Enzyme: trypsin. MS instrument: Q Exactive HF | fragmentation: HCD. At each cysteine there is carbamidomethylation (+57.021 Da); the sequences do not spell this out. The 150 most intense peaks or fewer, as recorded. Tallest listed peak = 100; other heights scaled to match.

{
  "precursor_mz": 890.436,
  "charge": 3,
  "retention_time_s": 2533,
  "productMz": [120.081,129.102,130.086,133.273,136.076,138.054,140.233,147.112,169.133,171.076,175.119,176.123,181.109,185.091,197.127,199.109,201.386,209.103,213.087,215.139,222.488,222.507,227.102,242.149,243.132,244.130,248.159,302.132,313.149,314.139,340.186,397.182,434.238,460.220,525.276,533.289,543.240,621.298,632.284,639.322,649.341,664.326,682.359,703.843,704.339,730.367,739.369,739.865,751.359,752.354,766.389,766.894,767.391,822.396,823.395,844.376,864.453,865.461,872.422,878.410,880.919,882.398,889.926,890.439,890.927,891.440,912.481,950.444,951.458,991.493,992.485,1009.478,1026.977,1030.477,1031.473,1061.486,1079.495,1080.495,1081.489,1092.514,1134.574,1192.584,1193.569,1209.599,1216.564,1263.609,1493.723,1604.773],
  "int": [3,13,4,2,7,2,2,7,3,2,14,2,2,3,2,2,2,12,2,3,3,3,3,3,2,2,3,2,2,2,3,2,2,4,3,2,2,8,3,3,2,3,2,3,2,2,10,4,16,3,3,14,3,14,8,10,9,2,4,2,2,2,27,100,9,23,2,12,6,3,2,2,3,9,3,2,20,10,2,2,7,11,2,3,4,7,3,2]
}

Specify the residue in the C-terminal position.
Arginine, written R.

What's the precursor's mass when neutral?
In daltons, 2668.286, from (m/z − 1.00728) × 3.

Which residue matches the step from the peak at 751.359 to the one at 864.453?
With a residue mass of 113.084, leucine or isoleucine (L/I) matches the gap of 113.094.

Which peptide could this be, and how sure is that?
* HASTKPELPSQTEAIEQASTESATR: 0.99

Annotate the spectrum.
mz,ion
175.119,y1
434.238,y4
664.326,y6
822.396,y8
950.444,y9
1079.495,y10
1192.584,y11
1263.609,y12
1493.723,y14
209.103,b2
397.182,b4
525.276,b5
751.359,b7
864.453,b8
639.322,b12^2
703.843,b13^2
739.369,b14^2
1061.486,y10-H2O
730.367,b14-H2O^2
181.109,a2
890.439,precursor^3
185.091,internal PS
199.109,internal PE-CO
215.139,internal EL-CO
227.102,internal PE
243.132,internal EL
302.132,internal TEA
313.149,internal PSQ
340.186,internal PEL
543.240,internal PSQTE
176.123,y1 iso1
704.339,b13^2 iso1
739.865,b14^2 iso1
823.395,y8 iso1
865.461,b8 iso1
1080.495,y10 iso1
1081.489,y10 iso2

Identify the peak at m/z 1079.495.
m/z 1079.495 is identified as y10, representing the last 10 residues (EQASTESATR), charge 1+.

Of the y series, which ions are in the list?
y1, y4, y6, y8, y9, y10, y11, y12 and y14.

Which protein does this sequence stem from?
DDB1- and CUL4-associated factor 6 (Dcaf6, Q9DC22), residues 613 to 637.

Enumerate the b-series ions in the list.
b2, b4, b5, b7, b8, b12, b13 and b14.